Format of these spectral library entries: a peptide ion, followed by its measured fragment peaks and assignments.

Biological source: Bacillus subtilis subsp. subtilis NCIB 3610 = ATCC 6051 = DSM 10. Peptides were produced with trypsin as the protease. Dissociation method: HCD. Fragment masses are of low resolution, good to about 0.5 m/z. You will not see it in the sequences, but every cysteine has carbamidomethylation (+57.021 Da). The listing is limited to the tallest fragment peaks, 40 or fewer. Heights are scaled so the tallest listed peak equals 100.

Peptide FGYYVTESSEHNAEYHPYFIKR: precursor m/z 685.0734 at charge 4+
205.11 28 b2+
228.08 19
233.21 13
235.15 40
261.18 12
263.11 15
299.15 33
327.09 19
368.20 28 b3+
384.08 17
412.52 40 y6++
503.20 14 a4+
563.07 34
626.85 30 y15+++ or y9++
653.48 16
669.98 15 y16+++
676.36 12
703.40 31 y17+++ or a6+
704.11 18
726.25 14 y5+
736.67 39 y18+++
785.27 14
788.35 39 y12++
791.11 16
823.41 100 y6+
824.42 41 y6+ M+1
849.47 19
852.25 12 y13++
853.19 13
864.41 11 y21+++
895.97 13 y14++
913.28 12
939.61 40 y15++
940.55 16
960.56 15 y7+
977.43 14
1004.61 22
1054.31 17 y17++
1055.30 70
1104.50 17 y18++
Conf.: 99%

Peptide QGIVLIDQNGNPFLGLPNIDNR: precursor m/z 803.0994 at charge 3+
213.15 23
217.16 29
244.19 7
245.18 15
289.14 24 y2+
299.12 23 b3+
312.25 16
358.17 10
364.92 23 y6++
381.14 13 b4-NH3+
398.20 14 b4+
415.16 12
494.23 13 b5-NH3+
511.23 17 b5+
512.17 11
528.12 9
529.16 14
570.30 11
624.34 23 b6+
625.34 12
628.50 12 y11++
690.23 8
728.29 100 y6+
729.37 26 y6+ M+1
739.26 8 b7+
755.38 7 b14++
785.30 9
819.23 12
841.38 10 y7+
868.39 7
869.44 9
898.38 64 y8+
899.40 18 y8+ M+1
991.58 13
1011.49 24 y9+
1012.70 10
1048.12 11
1135.43 8 b11-NH3+
1152.59 22 b11+
1153.60 10 b11+ M+1
Conf.: 99%

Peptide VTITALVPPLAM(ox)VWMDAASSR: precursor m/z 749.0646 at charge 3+
243.05 12
262.20 11 y2+
286.15 15 a3+
349.25 11 y3+
369.22 11 y7++
382.92 13
399.13 13
468.16 11 b5-H2O+
486.22 15 b5+
491.24 12 y5+
522.46 11
526.32 12
545.17 36
546.09 12
581.38 15 b6-H2O+
591.32 11
599.28 15 b6+
606.21 17 y6+
625.23 12
628.95 17
636.45 13
698.42 11 b7+
731.27 12
737.21 15 y7+
738.09 13
740.24 12
742.87 34 prec-H2O+++
745.41 27
774.76 100 y14++
842.47 12
844.32 15
909.30 12
915.53 15
923.28 18 y8+
924.25 12 y8+ M+1
988.35 11
1043.41 17
1073.71 16 y20++
1085.59 11
1156.56 14
Conf.: 99%

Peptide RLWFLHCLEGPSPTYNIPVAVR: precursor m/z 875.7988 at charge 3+
229.18 29
246.13 11
427.61 52 b6++
436.04 22
461.99 45
476.23 13
493.53 63
507.52 100 b7++
518.67 17
541.32 92 y5+
542.35 29 y5+ M+1
549.94 18
564.01 27 b8++
565.52 29
603.28 18 b4+
614.61 12
628.63 53 b9++
654.33 17 y6+
656.72 21 b10++
657.59 29 y12++
688.35 21 a5+
705.21 14 b11++
716.35 54 b5+
717.54 32 b5+ M+1
740.23 23
749.22 20 b12++
768.39 28 y7+
769.65 14
825.45 11 a6+
839.37 13 b14-NH3++ or b14-H2O++
853.44 39 b6+
854.48 22 b6+ M+1
931.47 21 y8+
932.57 15 y8+ M+1
986.95 18 b16++
1032.48 17 y9+
1104.53 15
1129.65 56 y10+
1130.63 43 y10+ M+1
1131.70 12
Conf.: 99%